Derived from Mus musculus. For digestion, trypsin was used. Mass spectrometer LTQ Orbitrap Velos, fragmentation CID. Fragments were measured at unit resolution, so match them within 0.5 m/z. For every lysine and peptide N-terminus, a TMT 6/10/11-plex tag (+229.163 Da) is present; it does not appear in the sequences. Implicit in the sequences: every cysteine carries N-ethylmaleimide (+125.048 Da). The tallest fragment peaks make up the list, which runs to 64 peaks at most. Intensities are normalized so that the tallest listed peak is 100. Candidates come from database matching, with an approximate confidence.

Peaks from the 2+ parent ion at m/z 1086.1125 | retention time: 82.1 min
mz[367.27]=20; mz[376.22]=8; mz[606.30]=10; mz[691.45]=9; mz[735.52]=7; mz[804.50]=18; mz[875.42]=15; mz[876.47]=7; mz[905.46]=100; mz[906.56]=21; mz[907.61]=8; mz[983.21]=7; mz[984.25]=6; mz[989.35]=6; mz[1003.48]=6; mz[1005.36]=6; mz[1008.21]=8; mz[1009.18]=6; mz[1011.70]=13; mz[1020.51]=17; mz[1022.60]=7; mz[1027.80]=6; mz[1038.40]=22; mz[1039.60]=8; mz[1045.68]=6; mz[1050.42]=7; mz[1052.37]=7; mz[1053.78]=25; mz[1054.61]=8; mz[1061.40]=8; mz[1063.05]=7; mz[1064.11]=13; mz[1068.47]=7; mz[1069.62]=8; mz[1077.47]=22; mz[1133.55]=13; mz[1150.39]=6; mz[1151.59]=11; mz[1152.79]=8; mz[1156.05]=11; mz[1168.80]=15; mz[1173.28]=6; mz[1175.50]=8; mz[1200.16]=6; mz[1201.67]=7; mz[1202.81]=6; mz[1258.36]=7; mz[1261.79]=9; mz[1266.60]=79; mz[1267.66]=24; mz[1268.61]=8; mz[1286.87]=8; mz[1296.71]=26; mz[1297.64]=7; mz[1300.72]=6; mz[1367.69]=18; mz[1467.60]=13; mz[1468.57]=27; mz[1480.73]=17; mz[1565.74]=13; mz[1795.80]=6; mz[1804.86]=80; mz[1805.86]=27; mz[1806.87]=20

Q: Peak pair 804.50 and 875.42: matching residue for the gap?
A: The observed gap, 70.92, agrees with the residue mass of alanine (A), 71.04.

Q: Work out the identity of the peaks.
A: y1 +K 376.22; y3 +TE 606.30; y4 +E 735.52; y6 +GL 905.46; y7 +D 1020.51; y8 +I 1133.55; y9 +Y 1296.71; y10 +A 1367.69; y11 +L 1480.73; y14 +PNI 1804.86; b1 +H 367.27; b4 +PNI 691.45; b5 +L 804.50; b6 +A 875.42; b7 +Y 1038.40; b8 +I 1151.59; b9 +D 1266.60; b12 +GLE 1565.74; b14 +TE 1795.80; y7-NH3 1003.48; b6 isotope 876.47; y6 isotope 906.56; b9 isotope 1267.66; y9 isotope 1297.64; y14 isotope 1805.86

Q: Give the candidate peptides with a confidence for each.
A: HPNILAYIDGLETEK
ID confidence: firm, 99%

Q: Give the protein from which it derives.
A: N-terminal kinase-like protein (Scyl1, Q9EQC5), residues 73 to 87.